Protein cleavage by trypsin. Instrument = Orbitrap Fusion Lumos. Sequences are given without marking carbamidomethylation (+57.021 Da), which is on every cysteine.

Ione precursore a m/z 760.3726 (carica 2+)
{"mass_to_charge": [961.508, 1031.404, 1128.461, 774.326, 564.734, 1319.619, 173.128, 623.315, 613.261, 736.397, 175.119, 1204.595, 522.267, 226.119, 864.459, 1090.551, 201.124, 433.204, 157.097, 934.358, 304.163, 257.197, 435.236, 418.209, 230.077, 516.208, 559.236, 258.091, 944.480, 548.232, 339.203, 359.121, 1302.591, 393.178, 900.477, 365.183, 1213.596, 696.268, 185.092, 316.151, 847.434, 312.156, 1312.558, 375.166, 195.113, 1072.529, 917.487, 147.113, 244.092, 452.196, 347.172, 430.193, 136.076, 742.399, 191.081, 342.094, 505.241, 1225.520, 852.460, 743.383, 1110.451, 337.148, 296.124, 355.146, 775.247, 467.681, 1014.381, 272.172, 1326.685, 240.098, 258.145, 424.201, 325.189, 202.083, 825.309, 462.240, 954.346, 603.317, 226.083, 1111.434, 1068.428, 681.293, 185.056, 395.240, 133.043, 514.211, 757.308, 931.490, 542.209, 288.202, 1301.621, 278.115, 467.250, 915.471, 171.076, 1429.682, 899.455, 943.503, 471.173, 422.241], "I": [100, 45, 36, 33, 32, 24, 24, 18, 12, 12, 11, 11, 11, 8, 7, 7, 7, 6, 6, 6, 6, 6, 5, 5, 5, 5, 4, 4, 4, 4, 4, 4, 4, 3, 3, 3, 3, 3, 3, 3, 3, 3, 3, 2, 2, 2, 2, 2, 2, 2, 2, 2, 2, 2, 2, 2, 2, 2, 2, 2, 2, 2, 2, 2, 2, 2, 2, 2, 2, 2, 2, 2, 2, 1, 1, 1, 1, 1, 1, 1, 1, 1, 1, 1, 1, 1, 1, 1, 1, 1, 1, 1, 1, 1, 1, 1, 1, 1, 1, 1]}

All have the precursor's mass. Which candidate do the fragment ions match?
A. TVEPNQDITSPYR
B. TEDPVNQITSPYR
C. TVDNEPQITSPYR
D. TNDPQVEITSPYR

C
Match counts for b and y ions: 7 for A, 6 for B, 14 for C and 5 for D.

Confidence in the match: high, 99%
Fragment matches: y1 = 175.119 | y3 = 435.236 | y4 = 522.267 | y5 = 623.315 | y6 = 736.397 | y7 = 864.459 | y8 = 961.508 | y9 = 1090.551 | y10 = 1204.595 | y11 = 1319.619 | b2 = 201.124 | b3 = 316.151 | b4 = 430.193 | b5 = 559.236 | y3-NH3 = 418.209 | y4-NH3 = 505.241 | y7-NH3 = 847.434 | y8-H2O = 943.503 | y8-NH3 = 944.480 | y11-H2O = 1301.621 | y11-NH3 = 1302.591 | b5-NH3 = 542.209 | a2 = 173.128 | int. SP-CO = 157.097 | int. SP = 185.092 | int. DN-CO = 202.083 | int. NE-H2O = 226.083 | int. PQ = 226.119 | int. DN = 230.077 | int. NE = 244.092 | int. PQI = 339.203 | int. DNE = 359.121 | imm. Y = 136.076